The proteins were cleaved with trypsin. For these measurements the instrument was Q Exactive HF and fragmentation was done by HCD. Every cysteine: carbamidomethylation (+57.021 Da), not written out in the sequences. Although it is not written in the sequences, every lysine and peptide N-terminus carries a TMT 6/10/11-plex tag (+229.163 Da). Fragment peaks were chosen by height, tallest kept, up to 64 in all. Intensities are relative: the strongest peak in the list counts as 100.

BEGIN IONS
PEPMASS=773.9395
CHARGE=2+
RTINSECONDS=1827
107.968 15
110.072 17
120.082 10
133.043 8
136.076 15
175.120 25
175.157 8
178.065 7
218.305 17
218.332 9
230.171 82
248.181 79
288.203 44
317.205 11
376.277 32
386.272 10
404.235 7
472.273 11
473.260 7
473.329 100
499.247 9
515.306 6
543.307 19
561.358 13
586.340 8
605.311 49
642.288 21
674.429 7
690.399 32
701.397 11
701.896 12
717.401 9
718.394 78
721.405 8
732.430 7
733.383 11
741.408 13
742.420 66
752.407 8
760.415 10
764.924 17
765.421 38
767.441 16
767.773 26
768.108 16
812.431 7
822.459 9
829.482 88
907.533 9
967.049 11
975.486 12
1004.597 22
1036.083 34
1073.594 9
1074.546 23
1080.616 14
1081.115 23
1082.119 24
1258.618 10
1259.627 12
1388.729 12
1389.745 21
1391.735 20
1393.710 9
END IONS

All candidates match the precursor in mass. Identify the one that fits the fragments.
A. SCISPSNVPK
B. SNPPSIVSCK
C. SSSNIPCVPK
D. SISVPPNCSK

Pick C, SSSNIPCVPK.

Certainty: 99%
Assigned peaks: y1 (376.277); y2 (473.329); y4 (732.430); y5 (829.482); b1 (317.205); b2 (404.235); b4 (605.311); b5 (718.394); b7 (975.486); b8 (1074.546); b3-H2O (473.260); a5 (690.399); precursor-NH3²⁺ (765.421); immonium C(cam) (133.043); cleaved tag (230.171)